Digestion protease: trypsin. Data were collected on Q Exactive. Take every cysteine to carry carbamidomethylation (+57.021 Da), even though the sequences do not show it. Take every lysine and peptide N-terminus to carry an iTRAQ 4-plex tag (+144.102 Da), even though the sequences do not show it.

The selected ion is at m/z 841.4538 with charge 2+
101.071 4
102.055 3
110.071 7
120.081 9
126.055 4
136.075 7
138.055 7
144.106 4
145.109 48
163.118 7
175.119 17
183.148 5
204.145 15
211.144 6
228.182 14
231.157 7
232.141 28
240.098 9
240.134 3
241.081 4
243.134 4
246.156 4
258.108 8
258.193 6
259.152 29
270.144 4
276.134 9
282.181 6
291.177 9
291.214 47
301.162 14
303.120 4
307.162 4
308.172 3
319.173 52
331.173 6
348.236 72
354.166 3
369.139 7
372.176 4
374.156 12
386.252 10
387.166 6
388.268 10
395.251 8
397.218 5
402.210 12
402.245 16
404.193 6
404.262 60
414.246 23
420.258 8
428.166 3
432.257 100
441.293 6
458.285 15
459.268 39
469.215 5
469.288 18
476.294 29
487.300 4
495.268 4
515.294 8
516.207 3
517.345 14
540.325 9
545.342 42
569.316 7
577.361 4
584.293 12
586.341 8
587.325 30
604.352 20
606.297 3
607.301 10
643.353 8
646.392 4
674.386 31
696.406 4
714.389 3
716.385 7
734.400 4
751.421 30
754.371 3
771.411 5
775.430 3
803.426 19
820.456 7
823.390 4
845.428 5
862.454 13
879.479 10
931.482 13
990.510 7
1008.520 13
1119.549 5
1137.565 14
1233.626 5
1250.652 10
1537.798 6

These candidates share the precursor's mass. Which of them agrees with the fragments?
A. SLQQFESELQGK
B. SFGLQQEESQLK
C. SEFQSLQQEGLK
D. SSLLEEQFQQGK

Answer: D (SSLLEEQFQQGK).

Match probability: 0.99
Labelled peaks:
* 432.257 = b3
* 348.236 = y2
* 404.262 = a3
* 319.173 = b2
* 145.109 = whole tag
* 291.214 = y1
* 545.342 = b4
* 459.268 = y3-NH3
* 674.386 = b5
* 751.421 = y5
* 587.325 = y4-NH3
* 476.294 = y3
* 232.141 = b1
* 414.246 = b3-H2O
* 604.352 = y4
* 803.426 = b6
* 204.145 = a1
* 458.285 = y3-H2O
* 517.345 = a4
* 301.162 = b2-H2O
* 1137.565 = y8
* 1008.520 = y7
* 931.482 = b7
* 862.454 = y6-NH3
* 1250.652 = y9
* 879.479 = y6
* 120.081 = imm. F
* 240.098 = int(EQ-H2O)
* 291.177 = a2
* 276.134 = int(QF)
* 586.341 = y4-H2O
* 258.108 = int(EQ)
* 990.510 = y7-H2O
* 404.193 = int(QFQ)
* 1119.549 = y8-H2O
* 1233.626 = y9-NH3
* 243.134 = int(LE)
* 101.071 = imm. Q
* 372.176 = int(LEE)
* 646.392 = a5
* 734.400 = y5-NH3
* 102.055 = imm. E
* 775.430 = a6
* 354.166 = int(LEE-H2O)